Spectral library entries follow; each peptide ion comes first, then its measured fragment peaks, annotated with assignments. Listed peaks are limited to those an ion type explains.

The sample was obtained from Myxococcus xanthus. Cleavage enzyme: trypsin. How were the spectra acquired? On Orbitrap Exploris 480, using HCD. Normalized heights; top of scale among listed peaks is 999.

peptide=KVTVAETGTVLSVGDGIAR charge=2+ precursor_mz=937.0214
329.220 ... 210 <b3>
401.203 ... 100 <internal-TVAE>
416.262 ... 625 <y4>
428.288 ... 358 <b4>
471.330 ... 146 <a5>
481.315 ... 78 <b5-H2O>
499.326 ... 250 <b5>
588.312 ... 358 <y6>
600.372 ... 101 <a6>
610.354 ... 68 <b6-H2O>
628.366 ... 365 <b6>
687.384 ... 154 <y7>
711.405 ... 101 <b7-H2O>
729.416 ... 262 <b7>
774.412 ... 511 <y8>
786.445 ... 119 <b8>
869.464 ... 81 <b9-H2O>
887.492 ... 800 <b9>
928.018 ... 567 <parent-H2O^2>
928.520 ... 715 <parent-NH3^2>
968.546 ... 102 <b10-H2O>
986.558 ... 494 <b10>
1087.605 ... 262 <y11>
1099.633 ... 214 <b11>
1144.630 ... 813 <y12>
1245.680 ... 882 <y13>
1285.737 ... 74 <b13>
1374.722 ... 745 <y14>
1445.760 ... 999 <y15>
1457.789 ... 156 <b15>
1544.822 ... 332 <y16>
1645.878 ... 501 <y17>
Conf.: high

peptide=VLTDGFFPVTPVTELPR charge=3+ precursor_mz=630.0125
255.145 ... 61 <y2-NH3>
272.173 ... 53 <y2>
280.167 ... 63 <internal-PVT-H2O>
298.177 ... 184 <internal-PVT>
320.126 ... 62 <internal-DGF>
385.257 ... 101 <y3>
397.233 ... 55 <y7-H2O^2>
406.239 ... 356 <y7^2>
456.764 ... 114 <y8^2>
514.298 ... 111 <y4>
545.824 ... 64 <y10-H2O^2>
554.825 ... 50 <y10^2>
615.346 ... 540 <y5>
628.348 ... 166 <y11^2>
633.324 ... 76 <b6>
714.413 ... 187 <y6>
762.380 ... 98 <b7-H2O>
780.391 ... 256 <b7>
811.469 ... 999 <y7>
912.513 ... 324 <y8>
1108.637 ... 192 <y10>
Conf.: high